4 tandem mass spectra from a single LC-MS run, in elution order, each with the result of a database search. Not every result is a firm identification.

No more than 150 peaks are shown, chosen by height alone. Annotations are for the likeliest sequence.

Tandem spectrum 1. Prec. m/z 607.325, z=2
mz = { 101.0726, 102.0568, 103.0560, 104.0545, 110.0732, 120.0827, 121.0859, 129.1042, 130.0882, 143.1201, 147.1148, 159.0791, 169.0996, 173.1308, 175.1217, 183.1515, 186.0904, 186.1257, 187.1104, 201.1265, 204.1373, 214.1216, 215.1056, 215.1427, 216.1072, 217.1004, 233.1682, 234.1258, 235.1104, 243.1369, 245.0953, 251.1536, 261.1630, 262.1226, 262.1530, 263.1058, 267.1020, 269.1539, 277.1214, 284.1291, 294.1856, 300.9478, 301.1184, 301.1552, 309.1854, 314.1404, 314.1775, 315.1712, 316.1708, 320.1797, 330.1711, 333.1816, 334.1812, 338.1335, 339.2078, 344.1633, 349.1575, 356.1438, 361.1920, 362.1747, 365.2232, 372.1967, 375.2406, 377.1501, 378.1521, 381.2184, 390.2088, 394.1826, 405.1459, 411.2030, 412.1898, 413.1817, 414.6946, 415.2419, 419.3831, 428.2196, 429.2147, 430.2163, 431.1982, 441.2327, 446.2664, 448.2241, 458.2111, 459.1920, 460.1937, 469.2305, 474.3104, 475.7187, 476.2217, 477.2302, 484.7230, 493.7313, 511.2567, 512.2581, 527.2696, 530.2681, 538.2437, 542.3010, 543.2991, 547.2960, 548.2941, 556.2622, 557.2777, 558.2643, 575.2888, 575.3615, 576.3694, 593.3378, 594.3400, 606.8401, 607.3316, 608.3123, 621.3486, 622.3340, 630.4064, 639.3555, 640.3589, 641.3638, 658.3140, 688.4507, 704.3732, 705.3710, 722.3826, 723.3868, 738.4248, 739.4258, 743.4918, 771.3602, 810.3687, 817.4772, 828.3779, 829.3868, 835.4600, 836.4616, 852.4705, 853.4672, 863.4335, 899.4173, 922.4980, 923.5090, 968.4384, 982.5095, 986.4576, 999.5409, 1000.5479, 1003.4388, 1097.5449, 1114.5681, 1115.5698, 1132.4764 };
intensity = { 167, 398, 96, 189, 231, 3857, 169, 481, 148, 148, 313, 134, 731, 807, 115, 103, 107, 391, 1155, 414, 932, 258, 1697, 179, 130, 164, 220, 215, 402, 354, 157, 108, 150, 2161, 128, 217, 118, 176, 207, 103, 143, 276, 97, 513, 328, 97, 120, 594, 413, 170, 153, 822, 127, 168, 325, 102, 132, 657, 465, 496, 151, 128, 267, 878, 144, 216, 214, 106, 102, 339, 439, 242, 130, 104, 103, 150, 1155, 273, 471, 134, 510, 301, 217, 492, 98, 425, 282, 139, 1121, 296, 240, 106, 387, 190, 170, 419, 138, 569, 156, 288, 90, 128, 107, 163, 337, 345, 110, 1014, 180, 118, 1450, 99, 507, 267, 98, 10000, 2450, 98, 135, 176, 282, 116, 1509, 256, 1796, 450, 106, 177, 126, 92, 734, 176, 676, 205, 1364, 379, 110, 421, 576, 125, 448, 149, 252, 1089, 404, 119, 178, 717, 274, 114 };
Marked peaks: 101.0726 (imm. Q) | 120.0827 (imm. F) | 121.0859 (imm. F+i) | 129.1042 (y1-H2O) | 130.0882 (y1-NH3) | 147.1148 (y1) | 186.1257 (y2-H2O) | 187.1104 (a2) | 204.1373 (y2) | 214.1216 (internal NV) | 215.1056 (b2) | 216.1072 (b2+i) | 234.1258 (internal FN-CO) | 235.1104 (internal DF-CO) | 262.1226 (internal FN) | 263.1058 (internal DF) | 284.1291 (y3-NH3) | 301.1552 (y3) | 320.1797 (y6^2) | 339.2078 (internal PLQ) | 344.1633 (b3-H2O) | 361.1920 (internal FNV) | 362.1747 (b3) | 377.1501 (internal DFN) | 378.1521 (internal DFN+i) | 411.2030 (y4-H2O) | 412.1898 (y4-NH3) | 429.2147 (y4) | 430.2163 (y4+i) | 448.2241 (a4) | 458.2111 (b4-H2O) | 459.1920 (b4-NH3) | 460.1937 (b4-NH3+i) | 476.2217 (b4) | 542.3010 (y5) | 543.2991 (y5+i) | 547.2960 (a5) | 548.2941 (a5+i) | 557.2777 (b5-H2O) | 558.2643 (b5-NH3) | 575.2888 (b5) | 621.3486 (y6-H2O) | 622.3340 (y6-NH3) | 639.3555 (y6) | 640.3589 (y6+i) | 641.3638 (y6+2i) | 738.4248 (y7) | 739.4258 (y7+i) | 852.4705 (y8) | 853.4672 (y8+i) | 982.5095 (y9-NH3) | 999.5409 (y9) | 1000.5479 (y9+i) | 1097.5449 (y10-NH3) | 1114.5681 (y10) | 1115.5698 (y10+i)
Proposed peptide: VDFNVPLQD[Dehydrated]GK, good, 90%
Intensity explained: 62%; Taxon: Brochothrix thermosphacta

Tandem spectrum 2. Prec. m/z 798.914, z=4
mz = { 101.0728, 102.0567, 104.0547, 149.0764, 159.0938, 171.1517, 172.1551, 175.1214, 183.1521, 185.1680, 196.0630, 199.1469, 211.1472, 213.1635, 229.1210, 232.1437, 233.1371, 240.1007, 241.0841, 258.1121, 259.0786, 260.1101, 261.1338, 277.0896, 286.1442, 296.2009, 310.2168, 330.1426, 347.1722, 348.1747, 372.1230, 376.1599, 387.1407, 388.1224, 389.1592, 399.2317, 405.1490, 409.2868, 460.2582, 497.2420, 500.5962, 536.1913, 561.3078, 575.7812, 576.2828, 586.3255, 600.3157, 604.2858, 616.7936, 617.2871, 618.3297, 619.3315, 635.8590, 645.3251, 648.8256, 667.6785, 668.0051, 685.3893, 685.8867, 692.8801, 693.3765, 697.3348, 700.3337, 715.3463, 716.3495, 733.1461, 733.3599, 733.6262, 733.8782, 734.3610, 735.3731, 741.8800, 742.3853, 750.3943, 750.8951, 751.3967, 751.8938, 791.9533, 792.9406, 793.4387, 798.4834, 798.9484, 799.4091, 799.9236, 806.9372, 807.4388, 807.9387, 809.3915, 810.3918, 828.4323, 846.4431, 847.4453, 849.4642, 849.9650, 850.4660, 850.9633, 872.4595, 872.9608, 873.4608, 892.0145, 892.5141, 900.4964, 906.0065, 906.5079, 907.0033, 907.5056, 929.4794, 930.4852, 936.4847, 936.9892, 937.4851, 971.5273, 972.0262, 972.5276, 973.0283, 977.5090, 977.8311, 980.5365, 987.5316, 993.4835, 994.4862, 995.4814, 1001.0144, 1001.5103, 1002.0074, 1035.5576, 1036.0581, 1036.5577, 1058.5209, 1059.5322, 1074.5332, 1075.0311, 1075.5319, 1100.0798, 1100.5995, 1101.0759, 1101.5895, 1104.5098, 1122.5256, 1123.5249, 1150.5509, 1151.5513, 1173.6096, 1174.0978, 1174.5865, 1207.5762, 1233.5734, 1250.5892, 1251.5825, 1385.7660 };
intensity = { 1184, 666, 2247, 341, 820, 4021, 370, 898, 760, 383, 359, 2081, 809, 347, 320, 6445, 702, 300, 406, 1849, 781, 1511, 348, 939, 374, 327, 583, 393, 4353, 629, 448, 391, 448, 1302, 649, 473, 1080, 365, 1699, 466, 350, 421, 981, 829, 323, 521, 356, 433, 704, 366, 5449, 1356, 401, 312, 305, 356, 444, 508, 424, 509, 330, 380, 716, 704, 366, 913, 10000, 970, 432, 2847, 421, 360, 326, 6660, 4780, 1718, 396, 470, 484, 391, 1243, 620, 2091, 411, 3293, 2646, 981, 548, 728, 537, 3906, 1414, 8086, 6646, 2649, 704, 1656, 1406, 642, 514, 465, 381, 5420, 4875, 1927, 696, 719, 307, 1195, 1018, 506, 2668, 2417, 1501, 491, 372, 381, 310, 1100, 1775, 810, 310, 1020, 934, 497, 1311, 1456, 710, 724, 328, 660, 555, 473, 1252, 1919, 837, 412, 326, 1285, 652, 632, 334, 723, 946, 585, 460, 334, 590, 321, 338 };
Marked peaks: 101.0728 (imm. Q) | 102.0567 (imm. E) | 104.0547 (imm. M) | 171.1517 (a2) | 172.1551 (a2+i) | 175.1214 (y1) | 183.1521 (internal PI-CO) | 185.1680 (internal IV-CO) | 199.1469 (b2) | 211.1472 (internal PI) | 213.1635 (internal IV) | 229.1210 (internal DI) | 232.1437 (y2) | 240.1007 (internal QE-H2O) | 258.1121 (internal QE) | 259.0786 (internal EM[Oxidation]-H2O) | 260.1101 (internal MQ) | 277.0896 (internal EM[Oxidation]) | 286.1442 (internal IDG) | 296.2009 (b3) | 310.2168 (internal VPI) | 330.1426 (y3-NH3) | 347.1722 (y3) | 348.1747 (y3+i) | 376.1599 (internal M[Oxidation]ID) | 387.1407 (internal QEM[Oxidation]-H2O) | 405.1490 (internal QEM[Oxidation]) | 409.2868 (b4) | 460.2582 (y4) | 497.2420 (y9^2) | 536.1913 (internal MQEM[Oxidation]) | 561.3078 (y5) | 600.3157 (y6-H2O) | 616.7936 (y11-H2O^2) | 617.2871 (y11-NH3^2) | 618.3297 (y6) | 619.3315 (y6+i) | 685.3893 (b12^2) | 685.8867 (b12^2+i) | 715.3463 (y7-H2O) | 716.3495 (y7-H2O+i) | 733.3599 (y7) | 734.3610 (y7+i) | 791.9533 (b14^2) | 828.4323 (y8-H2O) | 846.4431 (y8) | 847.4453 (y8+i) | 849.4642 (b15^2) | 849.9650 (b15^2+i) | 850.4660 (b15^2+2i) | 850.9633 (b15^2+3i) | 906.0065 (b16^2) | 906.5079 (b16^2+i) | 907.0033 (b16^2+2i) | 907.5056 (b16^2+3i) | 929.4794 (y9-CH4SO) | 930.4852 (y9-CH4SO+i) | 971.5273 (b17^2) | 972.0262 (b17^2+i) | 972.5276 (b17^2+2i) | 973.0283 (b17^2+3i) | 993.4835 (y9) | 994.4862 (y9+i) | 995.4814 (y9+2i) | 1035.5576 (b18^2) | 1036.0581 (b18^2+i) | 1036.5577 (b18^2+2i) | 1058.5209 (y10-CH4SO) | 1059.5322 (y10-CH4SO+i) | 1100.0798 (b19^2) | 1104.5098 (y10-H2O) | 1122.5256 (y10) | 1123.5249 (y10+i) | 1173.6096 (b20^2) | 1250.5892 (y11) | 1251.5825 (y11+i)
Proposed peptide: VVPIVHNRPIEDVNDIMQEM[Oxidation]IDGTIN[Deamidated]GR isolated at M+1, good, 90%
Intensity explained: 65%

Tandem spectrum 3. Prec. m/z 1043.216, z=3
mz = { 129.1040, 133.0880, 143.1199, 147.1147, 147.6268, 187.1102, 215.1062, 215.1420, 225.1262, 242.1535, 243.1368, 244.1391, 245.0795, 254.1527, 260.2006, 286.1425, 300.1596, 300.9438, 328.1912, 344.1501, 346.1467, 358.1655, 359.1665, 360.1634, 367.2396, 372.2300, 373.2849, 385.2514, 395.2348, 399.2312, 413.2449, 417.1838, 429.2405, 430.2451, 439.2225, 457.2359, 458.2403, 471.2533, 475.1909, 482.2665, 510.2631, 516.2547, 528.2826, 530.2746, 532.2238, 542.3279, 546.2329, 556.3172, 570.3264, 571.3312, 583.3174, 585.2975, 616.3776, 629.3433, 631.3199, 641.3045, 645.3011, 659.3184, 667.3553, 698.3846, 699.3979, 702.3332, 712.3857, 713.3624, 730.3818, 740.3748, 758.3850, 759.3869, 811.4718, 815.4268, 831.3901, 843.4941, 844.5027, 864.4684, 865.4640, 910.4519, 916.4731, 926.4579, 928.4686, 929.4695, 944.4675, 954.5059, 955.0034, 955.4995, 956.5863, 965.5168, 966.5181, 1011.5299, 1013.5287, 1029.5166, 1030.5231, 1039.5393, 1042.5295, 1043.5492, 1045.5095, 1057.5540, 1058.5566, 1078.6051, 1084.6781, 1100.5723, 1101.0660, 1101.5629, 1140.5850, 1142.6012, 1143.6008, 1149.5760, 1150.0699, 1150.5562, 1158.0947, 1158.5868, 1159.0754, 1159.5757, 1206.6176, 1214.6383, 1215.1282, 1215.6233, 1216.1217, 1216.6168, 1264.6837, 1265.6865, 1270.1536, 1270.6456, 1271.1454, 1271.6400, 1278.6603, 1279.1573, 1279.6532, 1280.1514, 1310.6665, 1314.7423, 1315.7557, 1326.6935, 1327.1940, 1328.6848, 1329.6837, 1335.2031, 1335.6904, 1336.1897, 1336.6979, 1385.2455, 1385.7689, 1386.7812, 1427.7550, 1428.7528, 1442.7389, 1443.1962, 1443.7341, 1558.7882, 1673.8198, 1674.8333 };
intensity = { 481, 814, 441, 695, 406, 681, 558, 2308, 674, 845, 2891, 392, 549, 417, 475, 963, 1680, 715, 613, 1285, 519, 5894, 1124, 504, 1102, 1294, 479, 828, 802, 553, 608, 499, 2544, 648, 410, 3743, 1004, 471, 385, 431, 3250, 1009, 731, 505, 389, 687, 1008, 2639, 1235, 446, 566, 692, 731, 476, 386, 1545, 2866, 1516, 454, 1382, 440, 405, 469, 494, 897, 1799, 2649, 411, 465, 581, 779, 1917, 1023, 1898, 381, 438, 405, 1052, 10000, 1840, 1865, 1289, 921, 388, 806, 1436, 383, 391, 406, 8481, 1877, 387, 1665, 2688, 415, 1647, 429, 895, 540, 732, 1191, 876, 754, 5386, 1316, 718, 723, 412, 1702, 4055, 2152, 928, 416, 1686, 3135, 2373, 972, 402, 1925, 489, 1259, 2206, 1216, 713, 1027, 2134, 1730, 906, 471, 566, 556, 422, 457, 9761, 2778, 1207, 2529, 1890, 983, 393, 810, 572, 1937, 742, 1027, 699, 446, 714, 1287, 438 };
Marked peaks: 129.1040 (y1-H2O) | 147.1147 (y1) | 215.1420 (a2) | 225.1262 (b2-H2O) | 243.1368 (b2) | 244.1391 (b2+i) | 260.2006 (y2) | 328.1912 (internal DVL) | 344.1501 (internal EDV) | 358.1655 (b3) | 359.1665 (b3+i) | 373.2849 (y3) | 413.2449 (y7-H2O^2) | 429.2405 (a4) | 430.2451 (a4+i) | 439.2225 (b4-H2O) | 457.2359 (b4) | 458.2403 (b4+i) | 542.3279 (a5) | 570.3264 (b5) | 571.3312 (b5+i) | 616.3776 (y5) | 698.3846 (b6) | 740.3748 (b14^2) | 811.4718 (b7) | 843.4941 (y7) | 844.5027 (y7+i) | 956.5863 (y8) | 1013.5287 (b9) | 1057.5540 (y19^2) | 1100.5723 (b10) | 1101.0660 (y20^2) | 1101.5629 (y20^2+i) | 1149.5760 (y21-H2O^2) | 1150.0699 (y21-H2O^2+i) | 1158.5868 (y21^2) | 1215.1282 (y22^2) | 1215.6233 (y22^2+i) | 1216.1217 (y22^2+2i) | 1216.6168 (y22^2+3i) | 1270.1536 (y23-H2O^2) | 1270.6456 (y23-NH3^2) | 1271.1454 (y23-NH3^2+i) | 1271.6400 (y23-NH3^2+2i) | 1279.1573 (y23^2) | 1279.6532 (y23^2+i) | 1280.1514 (y23^2+2i) | 1314.7423 (y11) | 1315.7557 (y11+i) | 1326.6935 (y24-H2O^2) | 1327.1940 (y24-H2O^2+i) | 1335.6904 (y24^2) | 1336.1897 (y24^2+i) | 1336.6979 (y24^2+2i) | 1385.7689 (y12) | 1386.7812 (y12+i) | 1442.7389 (y26^2)
Proposed peptide: IEDVLQIDSSNAGHN[Deamidated]FATEQINLNELLK isolated at M+1, tentative, 60%; IEDVLQIDSSN[Deamidated]AGHNFATEQINLNELLK isolated at M+1, speculative, 20%; IEDVLQIDSSNAGHNFATEQINLNELLK isolated at M+2, speculative, 10%
Either deamidation, or the instrument picked a heavier isotope.
Taxon: Brochothrix thermosphacta

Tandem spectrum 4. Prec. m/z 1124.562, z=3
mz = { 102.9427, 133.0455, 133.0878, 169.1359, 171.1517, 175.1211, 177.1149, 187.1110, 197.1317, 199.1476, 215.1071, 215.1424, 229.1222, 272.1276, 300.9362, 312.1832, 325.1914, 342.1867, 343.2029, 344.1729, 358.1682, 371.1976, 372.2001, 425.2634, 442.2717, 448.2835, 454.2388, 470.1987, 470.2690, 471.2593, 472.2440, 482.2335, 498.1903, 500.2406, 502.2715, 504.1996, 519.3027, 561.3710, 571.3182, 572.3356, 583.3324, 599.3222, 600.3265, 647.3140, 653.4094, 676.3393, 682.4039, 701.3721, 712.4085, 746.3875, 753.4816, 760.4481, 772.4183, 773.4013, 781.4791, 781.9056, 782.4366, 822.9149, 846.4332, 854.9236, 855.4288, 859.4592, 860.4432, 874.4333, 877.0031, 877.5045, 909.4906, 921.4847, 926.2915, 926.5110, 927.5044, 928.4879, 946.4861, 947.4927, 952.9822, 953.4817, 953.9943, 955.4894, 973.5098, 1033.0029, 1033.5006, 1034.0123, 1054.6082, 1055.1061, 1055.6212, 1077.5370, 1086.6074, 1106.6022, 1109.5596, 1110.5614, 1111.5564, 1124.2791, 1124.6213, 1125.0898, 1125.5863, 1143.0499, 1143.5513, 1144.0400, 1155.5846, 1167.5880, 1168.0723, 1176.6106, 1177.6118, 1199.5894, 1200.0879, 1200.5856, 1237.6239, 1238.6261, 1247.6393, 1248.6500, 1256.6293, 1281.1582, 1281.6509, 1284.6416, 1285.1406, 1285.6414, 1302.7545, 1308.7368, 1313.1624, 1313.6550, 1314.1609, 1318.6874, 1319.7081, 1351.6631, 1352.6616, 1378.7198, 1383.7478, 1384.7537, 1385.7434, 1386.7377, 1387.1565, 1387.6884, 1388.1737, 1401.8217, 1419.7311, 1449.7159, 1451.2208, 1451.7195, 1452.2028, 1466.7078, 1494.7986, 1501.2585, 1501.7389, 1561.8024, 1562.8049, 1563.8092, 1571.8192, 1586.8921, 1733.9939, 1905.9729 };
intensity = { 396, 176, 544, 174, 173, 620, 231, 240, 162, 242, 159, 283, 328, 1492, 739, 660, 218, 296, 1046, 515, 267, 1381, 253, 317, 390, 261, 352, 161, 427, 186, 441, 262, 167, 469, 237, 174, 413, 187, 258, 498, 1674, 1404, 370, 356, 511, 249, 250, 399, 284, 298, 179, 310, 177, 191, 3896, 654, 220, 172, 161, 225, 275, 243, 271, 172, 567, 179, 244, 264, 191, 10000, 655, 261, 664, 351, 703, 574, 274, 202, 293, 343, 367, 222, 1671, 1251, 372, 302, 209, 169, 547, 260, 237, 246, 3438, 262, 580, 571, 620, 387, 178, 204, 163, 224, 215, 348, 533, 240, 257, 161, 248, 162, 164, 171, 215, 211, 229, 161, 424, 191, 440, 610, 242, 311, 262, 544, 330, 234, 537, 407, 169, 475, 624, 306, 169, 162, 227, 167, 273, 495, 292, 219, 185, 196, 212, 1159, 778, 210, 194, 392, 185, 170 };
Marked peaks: 133.0455 (imm. C(cam)) | 175.1211 (y1) | 272.1276 (b3) | 312.1832 (y2) | 325.1914 (internal PIN) | 342.1867 (y5-H2O^2) | 343.2029 (a4) | 371.1976 (b4) | 372.2001 (b4+i) | 425.2634 (y3) | 442.2717 (a5) | 470.2690 (b5) | 504.1996 (internal C[Carbamidomethyl]PVM[Oxidation]) | 571.3182 (a6) | 572.3356 (y4) | 599.3222 (b6) | 600.3265 (b6+i) | 676.3393 (y11^2) | 701.3721 (y5) | 746.3875 (b7) | 772.4183 (y6) | 854.9236 (y14^2) | 855.4288 (y14^2+i) | 859.4592 (y7) | 860.4432 (b9) | 928.4879 (y8-H2O) | 946.4861 (y8) | 947.4927 (y8+i) | 952.9822 (y16^2) | 953.4817 (y16^2+i) | 955.4894 (b10-H2O) | 973.5098 (b10) | 1033.0029 (y17^2) | 1033.5006 (y17^2+i) | 1086.6074 (b11) | 1109.5596 (y9) | 1110.5614 (y9+i) | 1111.5564 (y9+2i) | 1143.0499 (y19^2) | 1143.5513 (y19^2+i) | 1167.5880 (y20-CH4SO^2) | 1199.5894 (y20^2) | 1200.0879 (y20^2+i) | 1200.5856 (y20^2+2i) | 1237.6239 (y10) | 1238.6261 (y10+i) | 1247.6393 (y21-NH3^2) | 1281.1582 (y23-CH4SO^2) | 1281.6509 (y23-CH4SO^2+i) | 1284.6416 (y22^2) | 1285.1406 (y22^2+i) | 1285.6414 (y22^2+2i) | 1313.1624 (y23^2) | 1313.6550 (y23^2+i) | 1314.1609 (y23^2+2i) | 1351.6631 (y11) | 1352.6616 (y11+i) | 1451.2208 (y25^2) | 1451.7195 (y25^2+i) | 1466.7078 (b14) | 1561.8024 (y13) | 1562.8049 (y13+i) | 1563.8092 (y13+2i)
Proposed peptide: VGDVVEFGGLLGYC[Carbamidomethyl]PVM[Oxidation]PINQYSSAEFIHR isolated at M+1, firm, 99%
Intensity explained: 37%; Taxon: Brochothrix thermosphacta

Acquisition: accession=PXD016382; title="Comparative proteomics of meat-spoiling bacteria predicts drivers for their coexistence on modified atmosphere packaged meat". Recorded for this sample: material: bacterial cells; medium: meat simulation medium; time: exponential growth phase. Enzyme: trypsin. Peptides were fragmented with HCD and the spectra were recorded on Q Exactive HF-X.